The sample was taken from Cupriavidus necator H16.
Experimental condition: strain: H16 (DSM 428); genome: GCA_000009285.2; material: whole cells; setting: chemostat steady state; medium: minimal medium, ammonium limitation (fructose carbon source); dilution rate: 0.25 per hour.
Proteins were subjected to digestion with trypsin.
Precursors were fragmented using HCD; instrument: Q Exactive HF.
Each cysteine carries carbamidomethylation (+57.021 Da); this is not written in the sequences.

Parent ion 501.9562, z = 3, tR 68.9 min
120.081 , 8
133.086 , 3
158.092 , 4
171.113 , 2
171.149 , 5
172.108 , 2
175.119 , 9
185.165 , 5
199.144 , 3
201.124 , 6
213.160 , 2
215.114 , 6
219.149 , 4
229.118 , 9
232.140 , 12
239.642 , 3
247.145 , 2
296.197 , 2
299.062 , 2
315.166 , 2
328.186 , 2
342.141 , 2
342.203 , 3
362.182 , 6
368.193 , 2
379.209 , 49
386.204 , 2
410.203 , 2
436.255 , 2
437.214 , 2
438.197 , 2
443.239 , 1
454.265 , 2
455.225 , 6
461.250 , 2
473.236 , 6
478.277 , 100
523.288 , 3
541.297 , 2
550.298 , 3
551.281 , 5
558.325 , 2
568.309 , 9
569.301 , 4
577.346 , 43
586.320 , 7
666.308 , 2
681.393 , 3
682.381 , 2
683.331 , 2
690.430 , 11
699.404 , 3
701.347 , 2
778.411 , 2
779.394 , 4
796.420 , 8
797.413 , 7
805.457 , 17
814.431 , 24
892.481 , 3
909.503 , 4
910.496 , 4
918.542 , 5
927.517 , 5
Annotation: 175.12 -> y(1) | 232.14 -> y(2) | 379.21 -> y(3) | 478.28 -> y(4) | 239.64 -> y(4)²⁺ | 577.35 -> y(5) | 690.43 -> y(6) | 805.46 -> y(7) | 918.54 -> y(8) | 171.11 -> b(2) | 386.20 -> b(4) | 473.24 -> b(5) | 586.32 -> b(6) | 699.40 -> b(7) | 814.43 -> b(8) | 927.52 -> b(9) | 158.09 -> y(1)-NH3 | 215.11 -> y(2)-NH3 | 362.18 -> y(3)-NH3 | 461.25 -> y(4)-NH3 | 368.19 -> b(4)-H2O | 455.23 -> b(5)-H2O | 568.31 -> b(6)-H2O | 681.39 -> b(7)-H2O | 682.38 -> b(7)-NH3 | 796.42 -> b(8)-H2O | 909.50 -> b(9)-H2O | 910.50 -> b(9)-NH3 | 558.33 -> a(6) | 171.15 -> internal VV-CO | 185.17 -> internal LV-CO | 199.14 -> internal VV | 201.12 -> internal SL | 213.16 -> internal LV | 219.15 -> internal VF-CO | 229.12 -> internal LD | 247.15 -> internal VF | 315.17 -> internal NSL | 328.19 -> internal DLV | 342.20 -> internal LLD | 120.08 -> immonium F
Best match: LGTNSLLDLVVFGR [99%]
Modified residues: none; Molecular formula: C68H114N18O20; Calculated mass: 1502.8457 Da; Precursor mass error: +0.7 ppm; Share of listed intensity explained: 87%; Cleavages seen: 11 of 13; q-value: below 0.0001; Protein: Succinate dehydrogenase flavoprotein subunit (sdhA, Q0K8F9); Protein positions: 404-417; Protein's organism: Cupriavidus necator; Precursor neutral mass: 1502.847 Da